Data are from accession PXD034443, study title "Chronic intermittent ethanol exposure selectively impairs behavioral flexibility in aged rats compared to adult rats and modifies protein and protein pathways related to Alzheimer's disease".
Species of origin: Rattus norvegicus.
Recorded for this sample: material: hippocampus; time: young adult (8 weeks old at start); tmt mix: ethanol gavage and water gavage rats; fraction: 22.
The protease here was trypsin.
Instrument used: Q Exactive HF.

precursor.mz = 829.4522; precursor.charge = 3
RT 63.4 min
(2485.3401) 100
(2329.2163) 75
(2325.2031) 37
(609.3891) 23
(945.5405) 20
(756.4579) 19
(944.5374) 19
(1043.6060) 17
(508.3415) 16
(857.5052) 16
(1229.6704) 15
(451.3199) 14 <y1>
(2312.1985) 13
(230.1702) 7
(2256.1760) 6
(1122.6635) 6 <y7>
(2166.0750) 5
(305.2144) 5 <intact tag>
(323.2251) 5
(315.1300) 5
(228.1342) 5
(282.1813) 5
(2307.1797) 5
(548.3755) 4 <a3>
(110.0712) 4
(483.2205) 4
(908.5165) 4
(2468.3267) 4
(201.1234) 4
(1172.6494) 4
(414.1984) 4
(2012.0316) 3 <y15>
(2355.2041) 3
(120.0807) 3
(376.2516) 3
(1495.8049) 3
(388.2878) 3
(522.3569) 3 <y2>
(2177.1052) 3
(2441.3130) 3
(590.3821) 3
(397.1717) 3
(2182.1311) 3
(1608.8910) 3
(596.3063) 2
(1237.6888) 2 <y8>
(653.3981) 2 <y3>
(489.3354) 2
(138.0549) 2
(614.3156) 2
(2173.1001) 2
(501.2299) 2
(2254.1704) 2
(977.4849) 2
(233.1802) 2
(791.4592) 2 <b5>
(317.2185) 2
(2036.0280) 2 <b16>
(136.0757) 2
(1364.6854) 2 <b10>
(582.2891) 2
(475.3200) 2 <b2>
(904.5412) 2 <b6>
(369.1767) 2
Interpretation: (tmtpro)-GITNTLSEEDREALMAK(tmtpro)
Assignment confidence: 0.90
PTMs: a TMTpro tag on the N-terminus and a TMTpro tag on K17
Calculated mass: 2485.3343 Da
Precursor neutral mass: 2485.335 Da
Termini: one end was not made by the enzyme